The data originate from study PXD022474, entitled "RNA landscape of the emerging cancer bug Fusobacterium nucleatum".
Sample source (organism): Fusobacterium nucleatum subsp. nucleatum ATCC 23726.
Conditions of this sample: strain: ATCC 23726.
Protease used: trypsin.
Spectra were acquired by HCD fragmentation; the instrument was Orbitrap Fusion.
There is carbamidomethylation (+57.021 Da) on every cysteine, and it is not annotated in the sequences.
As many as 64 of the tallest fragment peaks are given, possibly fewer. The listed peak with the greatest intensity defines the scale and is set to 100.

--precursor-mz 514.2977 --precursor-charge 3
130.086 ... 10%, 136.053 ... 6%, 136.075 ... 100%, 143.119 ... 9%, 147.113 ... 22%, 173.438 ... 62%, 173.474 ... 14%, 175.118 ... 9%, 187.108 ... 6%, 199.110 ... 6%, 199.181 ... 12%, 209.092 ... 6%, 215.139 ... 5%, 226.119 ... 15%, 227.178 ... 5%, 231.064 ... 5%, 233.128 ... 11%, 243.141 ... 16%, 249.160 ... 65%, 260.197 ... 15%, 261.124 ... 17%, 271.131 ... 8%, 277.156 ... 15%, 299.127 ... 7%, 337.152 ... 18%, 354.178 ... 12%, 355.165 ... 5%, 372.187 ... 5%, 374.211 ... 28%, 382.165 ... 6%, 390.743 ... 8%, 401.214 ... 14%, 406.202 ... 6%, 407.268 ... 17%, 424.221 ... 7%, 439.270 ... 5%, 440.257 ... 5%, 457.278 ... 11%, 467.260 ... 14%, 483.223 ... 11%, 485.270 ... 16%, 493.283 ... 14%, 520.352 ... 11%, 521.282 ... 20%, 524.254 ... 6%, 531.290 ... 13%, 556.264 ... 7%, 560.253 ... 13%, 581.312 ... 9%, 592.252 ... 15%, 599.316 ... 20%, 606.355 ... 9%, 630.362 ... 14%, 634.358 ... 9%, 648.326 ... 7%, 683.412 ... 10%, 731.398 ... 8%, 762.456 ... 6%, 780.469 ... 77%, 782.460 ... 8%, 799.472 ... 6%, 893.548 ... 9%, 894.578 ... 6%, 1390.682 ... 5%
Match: YIENKIPYLFLK [0.99]
Molecular formula: C77H117N15O18 | Intensity explained: 48% | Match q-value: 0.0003 | From protein: Riboflavin biosynthesis protein RibD (ribD, D5RAX3) | Position in protein: 144-155 | Taxon: Fusobacterium nucleatum | Stretches of unproven order: Y1-I2, N4-K5
Peak labels:
* 136.075 = imm. Y
* 780.469 = y6
* 249.160 = a2
* 374.211 = int IPY
* 147.113 = y1
* 521.282 = int PYLF
* 407.268 = y3
* 485.270 = int IENK
* 260.197 = y2
* 277.156 = b2
* 354.178 = int ENK-H2O
* 520.352 = y4
* 130.086 = y1-NH3
* 683.412 = y5
* 893.548 = y7
* 390.743 = y6^2+
* 648.326 = b5
* 406.202 = b3
* 372.187 = int ENK